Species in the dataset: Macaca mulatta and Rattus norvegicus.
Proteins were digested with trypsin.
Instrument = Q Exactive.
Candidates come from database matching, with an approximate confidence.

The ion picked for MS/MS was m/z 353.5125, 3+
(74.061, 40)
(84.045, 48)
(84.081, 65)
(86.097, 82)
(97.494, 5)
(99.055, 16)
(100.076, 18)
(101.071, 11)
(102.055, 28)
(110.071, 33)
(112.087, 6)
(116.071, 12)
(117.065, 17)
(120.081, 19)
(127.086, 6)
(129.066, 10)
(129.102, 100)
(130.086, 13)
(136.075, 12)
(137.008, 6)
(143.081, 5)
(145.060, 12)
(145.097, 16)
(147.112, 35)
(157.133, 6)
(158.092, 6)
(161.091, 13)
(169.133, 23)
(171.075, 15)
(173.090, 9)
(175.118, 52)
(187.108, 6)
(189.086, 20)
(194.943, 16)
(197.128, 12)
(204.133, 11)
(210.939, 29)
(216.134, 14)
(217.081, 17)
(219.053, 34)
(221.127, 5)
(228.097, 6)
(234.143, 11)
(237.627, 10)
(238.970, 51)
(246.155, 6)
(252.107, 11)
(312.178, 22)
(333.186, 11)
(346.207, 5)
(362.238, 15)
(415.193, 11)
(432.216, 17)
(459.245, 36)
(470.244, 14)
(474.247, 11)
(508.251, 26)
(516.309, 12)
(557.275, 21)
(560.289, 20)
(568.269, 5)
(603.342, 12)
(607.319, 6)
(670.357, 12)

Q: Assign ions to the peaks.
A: 175.118 -> y1 +R, 246.155 -> y2 +A, 333.186 -> y3 +S, 470.244 -> y4 +H, 557.275 -> y5 +S, 670.357 -> y6 +L, 173.090 -> b2 +AT, 158.092 -> y1-NH3, 145.097 -> a2, 74.061 -> immonium T, 84.045 -> immonium E-H2O, 86.097 -> immonium L/I, 102.055 -> immonium E, 110.071 -> immonium H, 112.087 -> immonium R-NH3

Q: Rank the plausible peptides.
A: ATSELSHSAR
Assignment confidence: very high, 99%

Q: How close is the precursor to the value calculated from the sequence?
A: That is an error of +0.4 ppm, since the calculated m/z is 353.5124.

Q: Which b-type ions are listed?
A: b2.

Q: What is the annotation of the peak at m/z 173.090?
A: At m/z 173.090 the ion is b2, which denotes the first 2 residues (AT), charge 1+.

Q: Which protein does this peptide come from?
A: Receptor-type tyrosine-protein phosphatase zeta (PTPRZ1, F7DJJ9, Macaca mulatta), residues 1401 to 1410 (other genes whose proteins hold it: 1).